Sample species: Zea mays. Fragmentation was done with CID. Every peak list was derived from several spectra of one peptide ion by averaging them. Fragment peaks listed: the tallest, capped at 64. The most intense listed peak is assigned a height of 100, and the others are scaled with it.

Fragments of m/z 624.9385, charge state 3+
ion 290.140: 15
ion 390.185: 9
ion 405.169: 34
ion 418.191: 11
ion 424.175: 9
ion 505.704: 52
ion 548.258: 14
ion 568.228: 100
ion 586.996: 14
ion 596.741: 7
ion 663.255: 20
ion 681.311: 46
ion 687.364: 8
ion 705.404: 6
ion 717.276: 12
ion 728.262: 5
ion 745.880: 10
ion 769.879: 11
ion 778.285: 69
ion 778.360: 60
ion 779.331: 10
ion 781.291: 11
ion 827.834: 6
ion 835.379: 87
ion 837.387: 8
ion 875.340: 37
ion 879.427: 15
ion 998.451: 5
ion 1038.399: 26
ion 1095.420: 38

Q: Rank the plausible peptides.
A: FAC(cam)HFDPYGPIYN(deam)DR (confident, 99%)

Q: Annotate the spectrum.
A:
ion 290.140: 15 y(2)+
ion 390.185: 9 ?
ion 405.169: 34 y(3)+
ion 418.191: 11 y(7)++
ion 424.175: 9 ?
ion 505.704: 52 ?
ion 548.258: 14 y(9)++
ion 568.228: 100 y(4)+
ion 586.996: 14 ?
ion 596.741: 7 b(10)++
ion 663.255: 20 b(5)+
ion 681.311: 46 y(5)+
ion 687.364: 8 ?
ion 705.404: 6 ?
ion 717.276: 12 ?
ion 728.262: 5 ?
ion 745.880: 10 ?
ion 769.879: 11 ?
ion 778.285: 69 b(6)+
ion 778.360: 60 y(6)+
ion 779.331: 10 ?
ion 781.291: 11 ?
ion 827.834: 6 y(13)++
ion 835.379: 87 y(7)+
ion 837.387: 8 ?
ion 875.340: 37 b(7)+
ion 879.427: 15 ?
ion 998.451: 5 y(8)+
ion 1038.399: 26 b(8)+
ion 1095.420: 38 b(9)+